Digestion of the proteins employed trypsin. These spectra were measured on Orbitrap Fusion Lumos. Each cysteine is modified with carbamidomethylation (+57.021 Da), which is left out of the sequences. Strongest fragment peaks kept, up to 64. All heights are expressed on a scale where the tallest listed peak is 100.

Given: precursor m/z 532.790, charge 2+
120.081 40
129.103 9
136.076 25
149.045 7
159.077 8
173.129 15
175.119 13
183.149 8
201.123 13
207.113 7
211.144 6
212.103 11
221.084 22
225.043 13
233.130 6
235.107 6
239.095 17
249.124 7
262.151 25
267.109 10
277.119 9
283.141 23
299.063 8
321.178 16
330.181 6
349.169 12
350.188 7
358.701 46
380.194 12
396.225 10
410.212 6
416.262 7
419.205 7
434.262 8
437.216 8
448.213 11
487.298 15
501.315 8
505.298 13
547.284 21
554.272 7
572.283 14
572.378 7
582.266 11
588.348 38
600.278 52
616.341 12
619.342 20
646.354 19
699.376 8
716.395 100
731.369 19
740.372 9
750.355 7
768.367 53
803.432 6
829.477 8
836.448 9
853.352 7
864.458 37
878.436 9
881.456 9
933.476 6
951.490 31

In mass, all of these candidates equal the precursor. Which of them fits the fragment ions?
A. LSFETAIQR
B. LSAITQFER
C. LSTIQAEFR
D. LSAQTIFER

Which one? A, LSFETAIQR.

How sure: 0.99
Fragment ions:
120.081: immonium F
173.129: a2
175.119: y1
201.123: b2
330.181: b3-H2O
416.262: y3
487.298: y4
588.348: y5
699.376: y6-H2O
864.458: y7
933.476: y8-H2O
951.490: y8
Probably mixed in: EHLGYPALPNAISSK (3+), giving b2 267.109, y3 321.178, b3 380.194, y4 434.262, b4 437.216, y5 505.298, b5 600.278, y6 619.342, y7 716.395, b7 768.367, y8 829.477, b8 881.456